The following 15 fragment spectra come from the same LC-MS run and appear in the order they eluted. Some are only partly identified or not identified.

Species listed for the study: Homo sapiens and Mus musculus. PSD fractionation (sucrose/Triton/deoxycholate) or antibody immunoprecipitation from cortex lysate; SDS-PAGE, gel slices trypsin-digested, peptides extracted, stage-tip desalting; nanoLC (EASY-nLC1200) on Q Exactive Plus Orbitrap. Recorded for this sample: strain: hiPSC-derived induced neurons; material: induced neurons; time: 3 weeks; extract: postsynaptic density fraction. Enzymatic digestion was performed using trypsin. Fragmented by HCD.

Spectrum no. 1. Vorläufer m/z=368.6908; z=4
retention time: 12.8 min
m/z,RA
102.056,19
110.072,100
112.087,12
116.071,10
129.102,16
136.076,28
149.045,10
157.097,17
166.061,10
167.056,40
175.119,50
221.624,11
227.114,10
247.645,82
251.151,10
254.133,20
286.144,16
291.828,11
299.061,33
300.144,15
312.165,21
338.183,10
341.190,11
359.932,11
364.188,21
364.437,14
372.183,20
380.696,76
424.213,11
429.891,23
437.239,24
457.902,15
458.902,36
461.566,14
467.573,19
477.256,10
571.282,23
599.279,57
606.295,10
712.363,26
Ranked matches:
#1 [Delta:H(2)C(2)]-ASREEIHEYRR, 85%
Peaks accounted for: Imm-E (102.056), Imm-H (110.072), Imm-R-NH3 (112.087), Imm-Y (136.076), a2 (157.097), y1 (175.119), y3++ (247.645), int IH (251.151), y5+++ (254.133), y6+++ (291.828), b5++ (300.144), y4++ (312.165), b3 (341.190), precursor-H2O++++ (364.188), precursor-NH3++++ (364.437), y5-NH3++ (372.183), y5++ (380.696), y9+++ (429.891), y6++ (437.239), y10+++ (458.902), y3-NH3 (477.256), a5 (571.282), b5 (599.279), y4-NH3 (606.295), b6 (712.363)

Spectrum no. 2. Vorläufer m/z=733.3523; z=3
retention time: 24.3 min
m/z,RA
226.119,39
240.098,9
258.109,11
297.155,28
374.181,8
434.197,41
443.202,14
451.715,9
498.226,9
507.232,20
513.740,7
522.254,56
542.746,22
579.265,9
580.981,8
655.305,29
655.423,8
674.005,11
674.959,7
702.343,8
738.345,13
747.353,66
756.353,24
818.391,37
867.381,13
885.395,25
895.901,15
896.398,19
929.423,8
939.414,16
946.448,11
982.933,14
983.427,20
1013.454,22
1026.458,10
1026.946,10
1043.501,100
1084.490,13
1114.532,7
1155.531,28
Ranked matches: no reliable match

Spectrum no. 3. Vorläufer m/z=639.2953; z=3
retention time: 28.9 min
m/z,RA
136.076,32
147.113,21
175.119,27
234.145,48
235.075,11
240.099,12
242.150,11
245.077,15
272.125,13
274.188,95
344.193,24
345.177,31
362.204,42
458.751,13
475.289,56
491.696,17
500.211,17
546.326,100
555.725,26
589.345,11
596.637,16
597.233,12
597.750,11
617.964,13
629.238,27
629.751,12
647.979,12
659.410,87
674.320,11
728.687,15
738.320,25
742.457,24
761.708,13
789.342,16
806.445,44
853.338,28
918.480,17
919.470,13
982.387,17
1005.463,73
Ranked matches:
#1 M[Dioxidation]SMKEVDEQM[Oxidation]LAIQSK, 55%
#2 MSM[Dioxidation]KEVDEQM[Oxidation]LAIQSK, 30%
Positional isomers that this scan does not fully resolve.
Peaks accounted for (top candidate): y1 (147.113), y2 (234.145), int IQ (242.150), int DE (245.077), y3-H2O (344.193), y3-NH3 (345.177), y3 (362.204), y8-H2O++ (458.751), y4 (475.289), b8++ (491.696), y5 (546.326), b9++ (555.725), precursor-CH4SO+++ (617.964), b10++ (629.238), y6 (659.410), b6 (738.320), y7 (806.445), b7 (853.338), b8 (982.387)

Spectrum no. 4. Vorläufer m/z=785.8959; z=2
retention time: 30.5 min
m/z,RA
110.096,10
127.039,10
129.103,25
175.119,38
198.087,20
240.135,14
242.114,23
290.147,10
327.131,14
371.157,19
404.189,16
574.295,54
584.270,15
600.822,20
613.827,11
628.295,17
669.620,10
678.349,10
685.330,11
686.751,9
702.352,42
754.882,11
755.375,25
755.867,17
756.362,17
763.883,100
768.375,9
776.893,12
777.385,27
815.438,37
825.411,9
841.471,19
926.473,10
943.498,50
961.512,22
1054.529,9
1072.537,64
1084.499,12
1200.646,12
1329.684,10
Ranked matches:
#1 [Delta:H(2)C(2)]-TNEKEQLQGLNDR, 85%
Peaks accounted for: y1 (175.119), b2 (242.114), y2 (290.147), b3 (371.157), y3 (404.189), y5 (574.295), y10++ (600.822), b5 (628.295), y6-NH3 (685.330), y6 (702.352), precursor-H2O++ (776.893), precursor-NH3++ (777.385), y7 (815.438), y8-NH3 (926.473), y8 (943.498), y9 (1072.537), y10 (1200.646), y11 (1329.684)

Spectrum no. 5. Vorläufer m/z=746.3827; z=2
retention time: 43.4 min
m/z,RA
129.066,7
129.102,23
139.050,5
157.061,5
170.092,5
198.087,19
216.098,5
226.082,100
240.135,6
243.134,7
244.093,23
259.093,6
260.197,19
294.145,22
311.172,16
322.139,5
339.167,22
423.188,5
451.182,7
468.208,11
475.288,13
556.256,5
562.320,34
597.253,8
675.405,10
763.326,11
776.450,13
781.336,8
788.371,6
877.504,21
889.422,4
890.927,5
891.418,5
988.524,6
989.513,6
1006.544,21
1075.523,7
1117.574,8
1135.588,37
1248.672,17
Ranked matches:
#1 [Acetyl]-SNIEETTISSQKI, 75%
Peaks accounted for: a2 (216.098), b2-H2O (226.082), int IE (243.134), b2 (244.093), int EE (259.093), y2 (260.197), b3-H2O (339.167), b4-H2O (468.208), y4 (475.288), y5 (562.320), b5-H2O (597.253), y6 (675.405), y7 (776.450), y8 (877.504), y9-H2O (988.524), y9-NH3 (989.513), y9 (1006.544), y10-H2O (1117.574), y10 (1135.588), y11 (1248.672)

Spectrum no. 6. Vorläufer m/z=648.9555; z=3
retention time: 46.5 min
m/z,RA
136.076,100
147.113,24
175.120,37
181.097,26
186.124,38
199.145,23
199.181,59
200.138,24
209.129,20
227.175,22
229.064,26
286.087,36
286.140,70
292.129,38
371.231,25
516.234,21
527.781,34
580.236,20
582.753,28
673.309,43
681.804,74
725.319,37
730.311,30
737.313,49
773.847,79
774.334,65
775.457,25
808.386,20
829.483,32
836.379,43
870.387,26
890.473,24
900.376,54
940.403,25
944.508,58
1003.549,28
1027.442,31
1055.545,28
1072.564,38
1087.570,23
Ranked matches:
#1 MN[Ammonia-loss]GLPSPTHSAHC[Carbamidomethyl]SFYR, 75%
Peaks accounted for: Imm-Y (136.076), y1 (175.120), b2 (229.064), b3 (286.087), int SPT (286.140), y9++ (582.753), y11++ (681.804), y12++ (725.319), y13++ (773.847), y7 (940.403), y8 (1027.442)

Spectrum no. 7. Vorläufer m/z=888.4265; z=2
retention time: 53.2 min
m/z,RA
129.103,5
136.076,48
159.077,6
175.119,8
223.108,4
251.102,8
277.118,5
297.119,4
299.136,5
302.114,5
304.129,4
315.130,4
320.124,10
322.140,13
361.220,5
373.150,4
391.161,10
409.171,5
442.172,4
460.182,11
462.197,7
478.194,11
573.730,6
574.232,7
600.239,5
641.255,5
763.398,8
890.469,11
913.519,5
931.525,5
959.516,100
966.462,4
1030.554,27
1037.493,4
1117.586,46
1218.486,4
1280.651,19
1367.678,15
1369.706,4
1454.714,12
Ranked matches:
#1 SAYSSYSAPVSSS[Formyl]LSVR, 30%
#2 SAYSSYSAPVSS[Formyl]SLSVR, 30%
#3 SAYSSYSAPVS[Formyl]SSLSVR, 30%
Positional isomers that this scan does not fully resolve.
Peaks accounted for (top candidate): Imm-Y (136.076), b2 (159.077), y1 (175.119), int YS-CO (223.108), int YS (251.102), b3-H2O (304.129), b3 (322.140), y3 (361.220), b4-H2O (391.161), b4 (409.171), b5-H2O (478.194), b6-H2O (641.255), y7 (763.398), y9 (959.516), y10 (1030.554), y11 (1117.586), y12 (1280.651), y13 (1367.678), y14 (1454.714)

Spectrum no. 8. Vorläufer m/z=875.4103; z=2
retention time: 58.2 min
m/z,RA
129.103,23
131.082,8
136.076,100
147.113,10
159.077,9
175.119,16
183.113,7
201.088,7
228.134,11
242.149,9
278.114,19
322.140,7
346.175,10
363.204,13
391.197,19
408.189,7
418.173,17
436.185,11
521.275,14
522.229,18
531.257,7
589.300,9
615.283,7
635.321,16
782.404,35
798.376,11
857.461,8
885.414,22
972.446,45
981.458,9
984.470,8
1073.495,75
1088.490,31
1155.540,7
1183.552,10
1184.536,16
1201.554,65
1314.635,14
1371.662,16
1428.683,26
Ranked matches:
#1 SAYGGLQTSSYLMS[Formyl]TR, 65%
#2 SAYGGLQTSSYLMST[Formyl]R, 20%
Positional isomers that this scan does not fully resolve.
Peaks accounted for (top candidate): a2 (131.082), Imm-Y (136.076), b2 (159.077), y1 (175.119), int GGL (228.134), int LQ (242.149), int YGG (278.114), b3 (322.140), y3 (391.197), a5 (408.189), b5-H2O (418.173), b5 (436.185), b6-H2O (531.257), y5 (635.321), y6 (798.376), y7 (885.414), y8 (972.446), y9 (1073.495), y10-H2O (1183.552), y10-NH3 (1184.536), y10 (1201.554), y11 (1314.635), y12 (1371.662), y13 (1428.683)

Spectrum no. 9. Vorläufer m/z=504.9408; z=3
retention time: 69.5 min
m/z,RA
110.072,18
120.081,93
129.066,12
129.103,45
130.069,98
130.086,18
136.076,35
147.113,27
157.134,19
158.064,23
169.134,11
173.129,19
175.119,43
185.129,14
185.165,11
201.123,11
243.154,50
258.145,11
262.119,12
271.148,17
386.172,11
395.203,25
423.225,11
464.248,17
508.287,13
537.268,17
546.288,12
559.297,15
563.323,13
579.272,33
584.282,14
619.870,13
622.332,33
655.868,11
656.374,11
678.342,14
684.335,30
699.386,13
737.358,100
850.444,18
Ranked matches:
#1 NSIRFPLFNFEK picked at isotope +1, 99%
Peaks accounted for: Imm-F (120.081), y1-H2O (129.103), y2-NH3++ (130.069), y1-NH3 (130.086), y1 (147.113), y2-H2O (258.145), y3 (423.225), y4 (537.268), y10++ (655.868), y10++ isotope (656.374), y5 (684.335), y11++ (699.386)

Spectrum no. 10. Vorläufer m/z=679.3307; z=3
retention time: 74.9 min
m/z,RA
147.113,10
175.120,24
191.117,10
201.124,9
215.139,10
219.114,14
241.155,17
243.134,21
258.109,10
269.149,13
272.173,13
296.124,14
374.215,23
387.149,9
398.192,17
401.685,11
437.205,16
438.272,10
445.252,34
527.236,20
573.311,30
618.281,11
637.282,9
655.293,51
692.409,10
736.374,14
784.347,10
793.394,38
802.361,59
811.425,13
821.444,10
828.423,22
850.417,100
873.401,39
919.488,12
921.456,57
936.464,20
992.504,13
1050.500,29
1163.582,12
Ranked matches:
#1 [Delta:H(2)C(2)]-ELEEQFALEAGGYQAGAAR, 90%
Peaks accounted for: y1 (175.120), int FA-CO (191.117), int LE-CO (215.139), int FA (219.114), a2 (241.155), int LE (243.134), int EQ (258.109), b2 (269.149), y4 (374.215), int EEQ (387.149), b3 (398.192), y5 (445.252), b4 (527.236), y6 (573.311), b5-H2O (637.282), b5 (655.293), y7 (736.374), b6-H2O (784.347), y8 (793.394), b6 (802.361), y9 (850.417), b7 (873.401), y10 (921.456), y11 (1050.500), y12 (1163.582)

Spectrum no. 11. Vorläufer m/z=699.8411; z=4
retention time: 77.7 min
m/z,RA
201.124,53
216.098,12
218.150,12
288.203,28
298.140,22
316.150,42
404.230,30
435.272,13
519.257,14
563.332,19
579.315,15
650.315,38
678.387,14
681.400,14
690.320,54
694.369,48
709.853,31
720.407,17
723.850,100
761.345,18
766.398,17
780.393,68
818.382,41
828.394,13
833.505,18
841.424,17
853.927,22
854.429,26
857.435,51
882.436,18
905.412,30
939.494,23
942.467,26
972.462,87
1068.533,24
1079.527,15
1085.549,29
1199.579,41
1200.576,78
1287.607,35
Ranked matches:
#1 SGAFGHLFRPDNFIFGQSGAGNN[Deamidated]WAK, 95%
#2 SGAFGHLFRPDNFIFGQSGAGN[Deamidated]NWAK, 5%
Positional isomers that this scan does not fully resolve.
Peaks accounted for (top candidate): y2-NH3 (201.124), b3 (216.098), y2 (218.150), y3 (404.230), y4 (519.257), b12++ (650.315), y6 (690.320), b13++ (723.850), b14++ (780.393), y8 (818.382), b15++ (853.927), b15++ isotope (854.429), b16++ (882.436), y9 (905.412)

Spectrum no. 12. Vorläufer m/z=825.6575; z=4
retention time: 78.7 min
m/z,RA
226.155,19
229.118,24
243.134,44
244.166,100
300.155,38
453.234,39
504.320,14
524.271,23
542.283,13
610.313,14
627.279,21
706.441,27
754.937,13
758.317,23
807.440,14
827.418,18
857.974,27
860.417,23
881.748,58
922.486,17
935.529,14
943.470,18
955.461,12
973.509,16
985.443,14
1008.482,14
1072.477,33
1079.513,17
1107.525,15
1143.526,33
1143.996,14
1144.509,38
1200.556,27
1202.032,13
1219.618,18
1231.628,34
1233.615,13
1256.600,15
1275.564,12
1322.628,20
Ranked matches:
#1 ELLDALPM[Oxidation]DAYTHGC[Carbamidomethyl]ILHPELTTDSMIPK picked at isotope +2, 55%
Peaks accounted for: y2-H2O (226.155), b2 (243.134), y2 (244.166), int LDA (300.155), b4-H2O (453.234), b5-H2O (524.271), b5 (542.283), y23+++ (881.748), y11 (1231.628)

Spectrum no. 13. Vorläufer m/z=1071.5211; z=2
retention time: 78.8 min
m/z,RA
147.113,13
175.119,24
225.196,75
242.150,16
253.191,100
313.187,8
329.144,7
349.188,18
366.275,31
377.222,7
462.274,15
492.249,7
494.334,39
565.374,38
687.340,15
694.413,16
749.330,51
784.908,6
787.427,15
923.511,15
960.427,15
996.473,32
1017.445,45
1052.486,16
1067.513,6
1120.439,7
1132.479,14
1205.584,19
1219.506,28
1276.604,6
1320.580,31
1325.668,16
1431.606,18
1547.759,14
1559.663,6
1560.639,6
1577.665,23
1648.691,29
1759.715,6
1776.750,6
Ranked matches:
#1 [Delta:H(2)C(2)]-LLIQAEQTSDGPNPC[Carbamidomethyl]DMVK, 90%
Peaks accounted for: y1 (147.113), a2 (225.196), int IQ (242.150), b2 (253.191), int IQA (313.187), int QAE (329.144), b3 (366.275), y3 (377.222), y4 (492.249), b4 (494.334), b5 (565.374), b6 (694.413), y6 (749.330), b8 (923.511), y8 (960.427), y9 (1017.445), y10 (1132.479), y11 (1219.506), y14-H2O (1559.663), y14-NH3 (1560.639), y14 (1577.665), y15 (1648.691), y16-NH3 (1759.715), y16 (1776.750)

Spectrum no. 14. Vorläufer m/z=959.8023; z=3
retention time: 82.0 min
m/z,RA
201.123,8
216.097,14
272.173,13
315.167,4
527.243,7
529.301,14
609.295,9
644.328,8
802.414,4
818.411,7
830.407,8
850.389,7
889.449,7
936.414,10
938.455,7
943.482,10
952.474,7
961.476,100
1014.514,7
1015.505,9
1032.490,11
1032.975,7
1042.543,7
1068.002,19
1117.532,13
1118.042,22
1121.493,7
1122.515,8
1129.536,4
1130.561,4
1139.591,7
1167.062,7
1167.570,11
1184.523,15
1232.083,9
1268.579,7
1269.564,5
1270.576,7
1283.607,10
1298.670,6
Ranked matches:
#1 SINTEVVAC[Carbamidomethyl]SVDSQFTHLAW[Dioxidation]INTPR, 35%
Peaks accounted for: b2 (201.123), y2 (272.173), b3 (315.167), b5-H2O (527.243), b6 (644.328), y6 (818.411), y7 (889.449), y16-H2O++ (943.482), y16++ (952.474), y17++ (1032.490), y18++ (1068.002), y19++ (1117.532), y19++ isotope (1118.042), y9 (1139.591), y20++ (1167.062), y20++ isotope (1167.570)

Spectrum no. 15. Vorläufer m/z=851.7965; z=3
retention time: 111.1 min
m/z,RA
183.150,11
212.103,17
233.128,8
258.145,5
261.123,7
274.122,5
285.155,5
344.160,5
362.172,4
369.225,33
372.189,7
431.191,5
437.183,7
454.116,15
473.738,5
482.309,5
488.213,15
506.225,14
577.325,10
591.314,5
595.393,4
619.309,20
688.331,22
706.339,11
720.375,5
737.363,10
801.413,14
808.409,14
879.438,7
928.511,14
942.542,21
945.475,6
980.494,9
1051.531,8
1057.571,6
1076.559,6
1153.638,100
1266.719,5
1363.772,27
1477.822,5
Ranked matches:
#1 [Delta:H(2)C(2)]-FSTSGLSISGLNPLPNPSYLLPPR, 85%
Peaks accounted for: int NP (212.103), a2 (233.128), int SGL (258.145), b2 (261.123), int GLN (285.155), b3-H2O (344.160), b3 (362.172), y3 (369.225), int SGLN (372.189), b4-H2O (431.191), y4 (482.309), b5-H2O (488.213), b5 (506.225), y10++ (577.325), a6 (591.314), y5 (595.393), b6 (619.309), b7-H2O (688.331), b7 (706.339), b8-H2O (801.413), y8 (942.542), b10-H2O (945.475), b11 (1076.559), y10 (1153.638), y11 (1266.719), y12 (1363.772), y13 (1477.822)